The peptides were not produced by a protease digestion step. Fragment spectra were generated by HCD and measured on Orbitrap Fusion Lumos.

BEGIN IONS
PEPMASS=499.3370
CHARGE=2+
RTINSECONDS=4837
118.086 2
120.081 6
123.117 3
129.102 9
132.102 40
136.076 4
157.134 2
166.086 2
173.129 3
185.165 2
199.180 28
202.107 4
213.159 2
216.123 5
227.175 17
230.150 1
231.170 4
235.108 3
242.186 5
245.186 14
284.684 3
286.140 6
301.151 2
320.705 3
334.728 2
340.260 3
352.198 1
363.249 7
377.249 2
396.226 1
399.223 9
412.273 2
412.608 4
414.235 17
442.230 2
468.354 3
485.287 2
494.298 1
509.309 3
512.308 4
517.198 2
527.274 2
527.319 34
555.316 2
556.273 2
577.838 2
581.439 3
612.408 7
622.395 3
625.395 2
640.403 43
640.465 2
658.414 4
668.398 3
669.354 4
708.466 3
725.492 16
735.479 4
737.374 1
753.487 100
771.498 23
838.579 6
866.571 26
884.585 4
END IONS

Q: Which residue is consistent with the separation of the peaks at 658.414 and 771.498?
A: Gap 113.084: leucine or isoleucine (L/I), residue mass 113.084.

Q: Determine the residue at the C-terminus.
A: That is leucine or isoleucine (L/I).

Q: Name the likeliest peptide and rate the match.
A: LLLKGDILL (confident, 99%)

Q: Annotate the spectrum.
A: 753.487 is b7, 640.403 is b6, 132.102 is y1, 199.180 is a2, 866.571 is b8, 771.498 is y7, 414.235 is int. LKGD, 227.175 is b2, 725.492 is a7, 245.186 is y2, 399.223 is int. GDIL, 612.408 is a6, 838.579 is a8, 286.140 is int. GDI, 242.186 is int. LK, 512.308 is y5-H2O, 658.414 is y6, 735.479 is b7-H2O, 884.585 is y8, 622.395 is b6-H2O, 340.260 is b3, 320.705 is b6(2+), 468.354 is b4, 301.151 is int. KGD, 377.249 is b7(2+)

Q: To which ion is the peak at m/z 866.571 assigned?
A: m/z 866.571 represents b8, namely the first 8 residues (LLLKGDIL), charge 1+.

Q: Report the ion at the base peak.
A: mz=753.487; ion=b7; description=the first 7 residues (LLLKGDI), charge 1+

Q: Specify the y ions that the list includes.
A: y1, y2, y6, y7 and y8.

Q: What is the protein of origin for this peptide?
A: Tensin-1 (TNS1, Q9HBL0), residues 365 to 373.